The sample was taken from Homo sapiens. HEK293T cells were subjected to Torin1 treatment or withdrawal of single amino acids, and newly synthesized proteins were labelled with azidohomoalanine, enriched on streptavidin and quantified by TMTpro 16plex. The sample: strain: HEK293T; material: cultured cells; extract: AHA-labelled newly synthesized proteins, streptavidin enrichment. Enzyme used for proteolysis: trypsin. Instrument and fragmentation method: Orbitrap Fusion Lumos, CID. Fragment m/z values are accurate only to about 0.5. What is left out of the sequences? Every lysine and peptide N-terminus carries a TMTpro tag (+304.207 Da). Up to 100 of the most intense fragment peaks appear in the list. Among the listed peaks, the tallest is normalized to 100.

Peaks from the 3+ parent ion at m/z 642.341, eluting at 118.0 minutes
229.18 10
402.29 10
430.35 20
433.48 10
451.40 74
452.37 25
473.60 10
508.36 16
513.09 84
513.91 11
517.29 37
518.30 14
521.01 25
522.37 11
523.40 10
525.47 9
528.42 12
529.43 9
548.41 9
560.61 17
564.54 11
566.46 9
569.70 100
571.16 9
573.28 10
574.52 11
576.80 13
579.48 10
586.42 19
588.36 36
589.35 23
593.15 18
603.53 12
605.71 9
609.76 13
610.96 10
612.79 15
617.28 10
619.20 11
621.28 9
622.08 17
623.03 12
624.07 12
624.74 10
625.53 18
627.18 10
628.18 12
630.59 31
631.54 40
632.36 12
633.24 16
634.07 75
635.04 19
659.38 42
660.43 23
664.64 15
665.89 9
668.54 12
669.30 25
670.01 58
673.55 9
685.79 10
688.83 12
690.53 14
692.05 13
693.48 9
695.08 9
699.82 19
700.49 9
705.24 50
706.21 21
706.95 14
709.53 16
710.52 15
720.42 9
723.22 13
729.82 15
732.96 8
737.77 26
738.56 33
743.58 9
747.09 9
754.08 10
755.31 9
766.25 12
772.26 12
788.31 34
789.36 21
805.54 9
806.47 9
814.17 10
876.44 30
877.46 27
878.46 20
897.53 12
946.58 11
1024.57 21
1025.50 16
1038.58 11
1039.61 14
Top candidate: VEWSAFLEAADNLR
Certainty: strong, 90%
Monoisotopic mass: 1924.0015 Da; Share of listed intensity explained: 31%; Bond coverage: 7 of 13; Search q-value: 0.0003; Species: Homo sapiens; Order not fixed by the main ion series: V1-F6, N12-L13
Peaks accounted for: 402.29 (y3) | 451.40 (y8^2) | 517.29 (y4) | 518.30 (y4+i) | 569.70 (b7^2) | 588.36 (y5) | 634.07 (b8^2) | 659.38 (y6) | 660.43 (y6+i) | 705.24 (b10^2) | 788.31 (y7) | 789.36 (y7+i) | 876.44 (b13^2) | 1024.57 (b6) | 1025.50 (b6+i)